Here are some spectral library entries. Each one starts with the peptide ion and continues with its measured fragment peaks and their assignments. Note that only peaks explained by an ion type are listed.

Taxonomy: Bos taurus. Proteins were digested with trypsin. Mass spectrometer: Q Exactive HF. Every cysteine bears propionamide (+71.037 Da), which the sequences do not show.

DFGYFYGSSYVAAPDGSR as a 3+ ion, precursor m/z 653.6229
(136.075,95)(imm Y) (171.114,11)(internal VA) (175.119,12)(y1) (235.107,59)(a2) (263.102,23)(b2) (266.129,41)(y5²⁺)
(319.172,64)(y3) (320.123,26)(b3) (368.157,14)(internal FGY) (483.184,16)(b4) (531.251,96)(y5) (602.286,51)(y6)
(673.323,100)(y7) (772.394,36)(y8)
Estimated confidence: confident, 99%

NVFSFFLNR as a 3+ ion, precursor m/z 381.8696
(86.097,17)(imm L/I) (120.081,100)(imm F) (175.118,13)(y1) (186.124,19)(a2) (214.118,15)(b2) (289.162,24)(y2)
(402.246,42)(y3) (549.312,17)(y4)
Estimated confidence: confident, 99%